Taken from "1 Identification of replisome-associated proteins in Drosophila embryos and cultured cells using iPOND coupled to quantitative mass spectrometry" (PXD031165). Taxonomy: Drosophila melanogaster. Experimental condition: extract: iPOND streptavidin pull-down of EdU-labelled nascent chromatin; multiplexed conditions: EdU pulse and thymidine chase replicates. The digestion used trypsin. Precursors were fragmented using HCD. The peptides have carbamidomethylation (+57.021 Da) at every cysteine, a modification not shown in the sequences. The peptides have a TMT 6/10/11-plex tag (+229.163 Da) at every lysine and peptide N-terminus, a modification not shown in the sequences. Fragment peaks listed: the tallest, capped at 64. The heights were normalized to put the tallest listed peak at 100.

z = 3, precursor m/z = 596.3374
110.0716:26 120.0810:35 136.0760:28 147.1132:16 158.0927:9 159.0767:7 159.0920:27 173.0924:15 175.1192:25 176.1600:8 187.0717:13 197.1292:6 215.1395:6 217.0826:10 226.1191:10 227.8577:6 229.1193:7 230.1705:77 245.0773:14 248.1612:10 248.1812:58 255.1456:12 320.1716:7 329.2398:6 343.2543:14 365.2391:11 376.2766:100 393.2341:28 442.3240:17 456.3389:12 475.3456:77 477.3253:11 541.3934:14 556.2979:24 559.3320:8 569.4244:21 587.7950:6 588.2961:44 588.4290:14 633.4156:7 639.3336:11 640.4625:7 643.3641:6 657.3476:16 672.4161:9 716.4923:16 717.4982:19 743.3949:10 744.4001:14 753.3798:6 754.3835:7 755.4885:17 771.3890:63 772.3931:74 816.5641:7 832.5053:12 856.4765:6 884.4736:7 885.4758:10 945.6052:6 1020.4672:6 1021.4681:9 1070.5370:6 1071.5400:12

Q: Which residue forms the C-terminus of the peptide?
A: K = lysine.

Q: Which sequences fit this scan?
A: YYTNLADELVK
Estimated confidence: near certain
Runners-up: nothing close

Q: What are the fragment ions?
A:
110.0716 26 ?
120.0810 35 ?
136.0760 28 imm Y
147.1132 16 ?
158.0927 9 ?
159.0767 7 ?
159.0920 27 ?
173.0924 15 ?
175.1192 25 ?
176.1600 8 ?
187.0717 13 ?
197.1292 6 ?
215.1395 6 ?
217.0826 10 ?
226.1191 10 ?
227.8577 6 ?
229.1193 7 ?
230.1705 77 cleaved tag
245.0773 14 ?
248.1612 10 ?
248.1812 58 ?
255.1456 12 ?
320.1716 7 ?
329.2398 6 ?
343.2543 14 ?
365.2391 11 a1
376.2766 100 y1
393.2341 28 b1
442.3240 17 ?
456.3389 12 ?
475.3456 77 y2
477.3253 11 ?
541.3934 14 ?
556.2979 24 b2
559.3320 8 ?
569.4244 21 ?
587.7950 6 ?
588.2961 44 ?
588.4290 14 y3
633.4156 7 ?
639.3336 11 b3-18
640.4625 7 ?
643.3641 6 ?
657.3476 16 b3
672.4161 9 ?
716.4923 16 ?
717.4982 19 ?
743.3949 10 a4
744.4001 14 ?
753.3798 6 b4-18
754.3835 7 ?
755.4885 17 ?
771.3890 63 b4
772.3931 74 ?
816.5641 7 ?
832.5053 12 y5
856.4765 6 a5
884.4736 7 b5
885.4758 10 ?
945.6052 6 ?
1020.4672 6 ?
1021.4681 9 ?
1070.5370 6 b7
1071.5400 12 ?